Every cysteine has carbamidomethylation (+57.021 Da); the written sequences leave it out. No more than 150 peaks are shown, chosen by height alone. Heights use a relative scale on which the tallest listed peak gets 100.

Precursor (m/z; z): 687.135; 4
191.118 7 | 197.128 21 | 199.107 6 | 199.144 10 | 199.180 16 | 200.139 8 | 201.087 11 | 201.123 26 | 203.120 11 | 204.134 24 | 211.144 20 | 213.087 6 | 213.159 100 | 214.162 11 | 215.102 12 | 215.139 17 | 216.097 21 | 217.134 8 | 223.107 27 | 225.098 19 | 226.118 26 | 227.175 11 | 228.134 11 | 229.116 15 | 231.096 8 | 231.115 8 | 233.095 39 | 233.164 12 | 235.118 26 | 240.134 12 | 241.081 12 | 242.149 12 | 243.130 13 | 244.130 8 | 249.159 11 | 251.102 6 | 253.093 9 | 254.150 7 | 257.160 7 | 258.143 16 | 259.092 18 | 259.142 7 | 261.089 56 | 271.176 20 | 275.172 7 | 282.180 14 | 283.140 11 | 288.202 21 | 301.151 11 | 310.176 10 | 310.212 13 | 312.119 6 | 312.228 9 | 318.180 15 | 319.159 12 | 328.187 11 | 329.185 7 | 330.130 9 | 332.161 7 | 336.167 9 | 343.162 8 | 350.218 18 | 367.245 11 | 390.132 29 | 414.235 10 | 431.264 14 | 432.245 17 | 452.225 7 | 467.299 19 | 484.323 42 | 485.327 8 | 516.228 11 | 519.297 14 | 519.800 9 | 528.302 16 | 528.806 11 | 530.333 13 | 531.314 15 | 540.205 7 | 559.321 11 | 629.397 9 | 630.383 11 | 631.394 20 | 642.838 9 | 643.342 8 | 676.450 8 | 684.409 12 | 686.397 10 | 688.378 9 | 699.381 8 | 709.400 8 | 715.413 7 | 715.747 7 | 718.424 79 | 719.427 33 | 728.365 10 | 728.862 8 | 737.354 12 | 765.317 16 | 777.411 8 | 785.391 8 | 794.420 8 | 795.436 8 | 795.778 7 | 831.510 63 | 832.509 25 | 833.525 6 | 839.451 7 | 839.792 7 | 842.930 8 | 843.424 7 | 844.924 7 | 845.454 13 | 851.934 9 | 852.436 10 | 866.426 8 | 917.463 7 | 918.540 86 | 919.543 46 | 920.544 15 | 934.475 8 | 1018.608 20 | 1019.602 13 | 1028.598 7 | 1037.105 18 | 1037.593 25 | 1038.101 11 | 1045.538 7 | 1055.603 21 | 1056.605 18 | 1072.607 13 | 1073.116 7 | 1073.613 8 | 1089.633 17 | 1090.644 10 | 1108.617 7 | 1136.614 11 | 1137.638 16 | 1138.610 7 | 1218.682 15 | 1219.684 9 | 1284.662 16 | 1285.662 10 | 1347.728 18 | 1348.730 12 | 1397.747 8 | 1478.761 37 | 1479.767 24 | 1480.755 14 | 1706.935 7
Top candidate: LVMEEAPLRPLVLGGDHSISFPVIR
Estimated confidence: 99%
Modifications: none; Chemical formula: C125H205N33O34S; Theoretical neutral mass: 2744.5047 Da; Matched intensity: 43%; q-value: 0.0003; Measured neutral mass: 2744.511 Da; Order not fixed by the main ion series: L1-V2, M3-E5, P7-R9, L11-V12, G14-D16, P22-V23, I24-R25
Marked peaks: 213.159 is b2 | 918.540 is y8 | 718.424 is y6 | 831.510 is y7 | 919.543 is y8+i | 484.323 is y4 | 719.427 is y6+i | 390.132 is internal MEE | 832.509 is y7+i | 1037.593 is y9-H2O | 288.202 is y2 | 1055.603 is y9 | 631.394 is y5 | 271.176 is y2-NH3 | 467.299 is y4-NH3 | 1037.105 is y19(2+) | 1056.605 is y9+i | 1284.662 is y12 | 528.302 is y9(2+) | 920.544 is y8+2i | 282.180 is internal APL | 519.297 is y9-H2O(2+) | 310.212 is internal PLV | 1072.607 is y20(2+) | 228.134 is internal LGG | 214.162 is b2+i | 1136.614 is b10 | 528.806 is y9(2+)+i | 367.245 is internal PLR | 1285.662 is y12+i | 519.800 is y9-H2O(2+)+i | 642.838 is y12(2+) | 330.130 is internal EEA | 699.381 is y13(2+) | 676.450 is internal PLRPLV | 1073.613 is y20(2+)+2i | 1397.747 is y13 | 485.327 is y4+i | 643.342 is y12(2+)+i | 343.162 is internal LGGD | 1108.617 is a10 | 1028.598 is y19-NH3(2+) | 1073.116 is y20(2+)+i | 715.413 is y20(3+) | 715.747 is y20(3+)+i | 332.161 is internal SFP | 1706.935 is y16 | 312.119 is internal EEA-H2O

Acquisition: Proteolysis: trypsin. The spectra were recorded with HCD fragmentation.